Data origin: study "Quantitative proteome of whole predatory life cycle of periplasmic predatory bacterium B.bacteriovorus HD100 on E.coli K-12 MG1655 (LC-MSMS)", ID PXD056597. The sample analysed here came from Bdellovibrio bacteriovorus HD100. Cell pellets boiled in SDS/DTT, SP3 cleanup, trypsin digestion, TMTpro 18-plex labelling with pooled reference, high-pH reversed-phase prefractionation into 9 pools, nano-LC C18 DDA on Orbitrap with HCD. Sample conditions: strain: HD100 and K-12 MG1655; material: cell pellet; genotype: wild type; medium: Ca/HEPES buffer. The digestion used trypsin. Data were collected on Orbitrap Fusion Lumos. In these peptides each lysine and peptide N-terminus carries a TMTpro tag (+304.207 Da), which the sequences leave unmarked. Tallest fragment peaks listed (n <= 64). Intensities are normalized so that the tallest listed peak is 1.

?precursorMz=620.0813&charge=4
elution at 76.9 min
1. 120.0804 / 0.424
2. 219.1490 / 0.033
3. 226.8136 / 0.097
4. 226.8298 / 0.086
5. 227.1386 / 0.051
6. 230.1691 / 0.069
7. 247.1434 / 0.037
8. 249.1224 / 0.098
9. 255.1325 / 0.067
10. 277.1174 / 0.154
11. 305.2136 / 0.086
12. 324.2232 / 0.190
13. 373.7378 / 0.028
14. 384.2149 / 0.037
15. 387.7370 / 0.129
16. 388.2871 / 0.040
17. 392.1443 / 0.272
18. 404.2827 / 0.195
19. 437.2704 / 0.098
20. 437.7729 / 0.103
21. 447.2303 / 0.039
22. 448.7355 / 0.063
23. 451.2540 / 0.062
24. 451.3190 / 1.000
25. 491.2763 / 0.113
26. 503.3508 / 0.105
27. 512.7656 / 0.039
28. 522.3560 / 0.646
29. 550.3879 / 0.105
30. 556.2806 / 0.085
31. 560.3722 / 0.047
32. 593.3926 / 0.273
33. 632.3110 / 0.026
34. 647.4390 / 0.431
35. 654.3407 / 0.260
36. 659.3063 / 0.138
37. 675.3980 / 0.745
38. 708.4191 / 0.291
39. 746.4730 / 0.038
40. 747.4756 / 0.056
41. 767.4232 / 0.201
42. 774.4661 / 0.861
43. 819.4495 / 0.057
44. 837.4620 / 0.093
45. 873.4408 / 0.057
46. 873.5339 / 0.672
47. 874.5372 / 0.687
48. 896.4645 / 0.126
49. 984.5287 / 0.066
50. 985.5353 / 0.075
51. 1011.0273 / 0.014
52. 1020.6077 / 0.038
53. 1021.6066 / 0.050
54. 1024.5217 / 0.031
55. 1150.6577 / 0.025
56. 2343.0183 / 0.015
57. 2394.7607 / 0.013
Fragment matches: y1 (451.3190); y3 (647.4390); b3 (654.3407); b4 (767.4232); y3^2 (324.2232); b5 (896.4645); b2 (491.2763); y2 (550.3879); tag ion (305.2136); b6 (1024.5217)
Best match: ADYLEQSSTMASEIPVK, 99%
Modified residues: only the fixed ones
Chemical formula: C96[13C]14H179N21[15N]4O36S
Precursor mass error: -2.2 ppm
Backbone bonds with an ion: 8 of 16
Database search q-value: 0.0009
Protein's organism: Bdellovibrio bacteriovorus
Measured neutral mass: 2476.296 Da
Residues whose order the peaks leave open: A1-D2, S7-I14
Likely co-fragmented peptide: VVGDVVFEDAAK (3+, m/z 619.69): b2 (503.3508); y2 (522.3560); b3 (560.3722); y3 (593.3926); b4 (675.3980); y4 (708.4191); b5 (774.4661); y5 (837.4620); b6 (873.5339); y6 (984.5287); b7 (1020.6077)